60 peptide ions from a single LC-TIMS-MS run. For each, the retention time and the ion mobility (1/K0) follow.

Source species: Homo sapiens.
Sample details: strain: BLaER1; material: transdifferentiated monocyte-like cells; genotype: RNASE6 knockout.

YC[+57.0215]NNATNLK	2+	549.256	8.7	0.910
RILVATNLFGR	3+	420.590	56.8	0.783
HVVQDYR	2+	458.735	6.4	0.812
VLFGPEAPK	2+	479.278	37.4	0.809
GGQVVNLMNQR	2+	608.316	33.8	0.907
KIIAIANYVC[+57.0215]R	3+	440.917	45.3	0.739
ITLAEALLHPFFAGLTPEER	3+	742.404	93.2	0.916
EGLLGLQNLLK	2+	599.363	83.4	0.926
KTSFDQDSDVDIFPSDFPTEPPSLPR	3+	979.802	82.2	1.010
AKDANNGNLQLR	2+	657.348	9.2	0.940
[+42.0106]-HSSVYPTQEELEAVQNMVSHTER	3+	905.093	80.2	1.094
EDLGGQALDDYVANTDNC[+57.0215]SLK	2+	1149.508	67.7	1.193
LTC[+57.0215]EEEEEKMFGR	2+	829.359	37.7	1.064
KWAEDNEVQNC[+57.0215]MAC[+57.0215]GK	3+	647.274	27.3	0.864
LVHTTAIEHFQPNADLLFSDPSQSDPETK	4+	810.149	70.7	0.897
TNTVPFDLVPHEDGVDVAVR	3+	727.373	73.5	0.895
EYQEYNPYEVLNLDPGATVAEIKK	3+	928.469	81.0	1.013
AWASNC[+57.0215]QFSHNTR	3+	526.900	16.4	0.826
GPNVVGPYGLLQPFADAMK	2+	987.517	89.1	1.187
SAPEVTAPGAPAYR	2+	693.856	33.0	0.938
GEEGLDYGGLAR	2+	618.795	37.5	0.887
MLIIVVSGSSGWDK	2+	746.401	74.7	1.011
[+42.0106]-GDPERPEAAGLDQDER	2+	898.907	29.3	1.063
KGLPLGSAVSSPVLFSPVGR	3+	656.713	73.9	0.847
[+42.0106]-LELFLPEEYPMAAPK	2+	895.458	90.5	1.082
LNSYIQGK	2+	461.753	14.1	0.792
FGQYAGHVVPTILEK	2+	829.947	57.5	1.127
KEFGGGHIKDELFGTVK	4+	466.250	42.9	0.777
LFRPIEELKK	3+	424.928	31.4	0.744
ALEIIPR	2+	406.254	42.2	0.754
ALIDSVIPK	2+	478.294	61.2	0.828
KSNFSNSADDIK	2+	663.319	9.4	0.978
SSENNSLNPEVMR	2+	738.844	29.7	0.984
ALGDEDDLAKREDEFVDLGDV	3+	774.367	76.7	0.924
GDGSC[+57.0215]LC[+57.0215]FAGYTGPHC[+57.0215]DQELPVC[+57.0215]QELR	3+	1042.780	71.3	0.994
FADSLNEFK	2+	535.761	46.2	0.860
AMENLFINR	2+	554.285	53.1	0.876
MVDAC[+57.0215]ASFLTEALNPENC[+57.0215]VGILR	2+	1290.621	89.2	1.315
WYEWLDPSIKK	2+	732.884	66.6	1.027
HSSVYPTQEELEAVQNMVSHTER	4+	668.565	73.2	0.918
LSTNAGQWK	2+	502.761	19.0	0.818
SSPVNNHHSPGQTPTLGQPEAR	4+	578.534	16.2	0.828
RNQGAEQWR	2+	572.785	6.7	0.853
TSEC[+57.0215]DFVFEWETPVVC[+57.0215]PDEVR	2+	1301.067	86.6	1.296
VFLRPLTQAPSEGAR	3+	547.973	41.0	0.823
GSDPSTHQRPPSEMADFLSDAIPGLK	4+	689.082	79.2	0.847
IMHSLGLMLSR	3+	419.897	52.1	0.730
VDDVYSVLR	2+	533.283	49.5	0.855
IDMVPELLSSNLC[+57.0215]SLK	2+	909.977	86.0	1.137
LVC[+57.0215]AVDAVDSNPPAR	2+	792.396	37.7	1.019
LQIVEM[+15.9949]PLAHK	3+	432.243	34.4	0.725
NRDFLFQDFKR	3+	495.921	46.2	0.776
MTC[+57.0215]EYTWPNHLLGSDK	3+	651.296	62.1	0.856
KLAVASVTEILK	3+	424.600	59.3	0.761
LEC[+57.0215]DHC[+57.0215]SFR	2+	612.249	10.2	0.901
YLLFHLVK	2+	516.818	61.7	0.883
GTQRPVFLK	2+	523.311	17.4	0.888
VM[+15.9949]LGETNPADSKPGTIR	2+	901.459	28.2	1.091
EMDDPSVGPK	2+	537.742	15.6	0.852
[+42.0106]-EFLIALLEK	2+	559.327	94.0	0.879